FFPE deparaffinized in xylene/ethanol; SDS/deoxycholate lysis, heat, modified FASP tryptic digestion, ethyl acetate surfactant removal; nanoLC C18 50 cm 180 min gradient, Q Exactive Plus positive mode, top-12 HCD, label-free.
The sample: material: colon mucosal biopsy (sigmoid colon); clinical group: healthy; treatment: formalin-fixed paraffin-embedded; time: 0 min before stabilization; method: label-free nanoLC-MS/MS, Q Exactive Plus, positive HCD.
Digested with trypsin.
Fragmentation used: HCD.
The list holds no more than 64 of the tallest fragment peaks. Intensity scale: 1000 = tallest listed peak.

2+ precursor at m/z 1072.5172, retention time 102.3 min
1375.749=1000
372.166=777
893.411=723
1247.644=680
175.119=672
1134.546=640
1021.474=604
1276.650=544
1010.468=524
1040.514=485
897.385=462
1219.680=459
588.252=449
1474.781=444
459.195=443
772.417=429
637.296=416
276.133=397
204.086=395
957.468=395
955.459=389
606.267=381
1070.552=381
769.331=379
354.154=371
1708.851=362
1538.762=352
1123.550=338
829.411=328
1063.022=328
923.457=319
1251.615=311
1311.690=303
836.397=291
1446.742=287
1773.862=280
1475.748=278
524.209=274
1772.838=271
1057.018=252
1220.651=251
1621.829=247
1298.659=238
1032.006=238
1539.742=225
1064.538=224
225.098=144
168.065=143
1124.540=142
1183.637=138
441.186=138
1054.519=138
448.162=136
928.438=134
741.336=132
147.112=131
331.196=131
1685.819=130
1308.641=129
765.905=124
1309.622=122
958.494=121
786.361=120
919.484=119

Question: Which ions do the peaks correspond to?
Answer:
175.119,y1
836.397,y7
893.411,y8
1021.474,y9
1134.546,y10
1247.644,y11
1538.762,y13
1685.819,y14
1772.838,y15
955.459,y16 2+
372.166,b3
459.195,b4
606.267,b5
769.331,b6
897.385,b7
1010.468,b8
1123.550,b9
1251.615,b10
1308.641,b11
829.411,y8-CH4SO
957.468,y9-CH4SO
1070.552,y10-CH4SO
1183.637,y11-CH4SO
1311.690,y12-CH4SO
1621.829,y14-CH4SO
1708.851,y15-CH4SO
923.457,y16-CH4SO 2+
354.154,b3-H2O
441.186,b4-H2O
588.252,b5-H2O
741.336,a6
1040.514,precursor-CH4SO 2+
225.098,internal-HS

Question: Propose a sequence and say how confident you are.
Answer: SFHSFYQLLQGGSEQM(+15.99)LR
How sure: 99%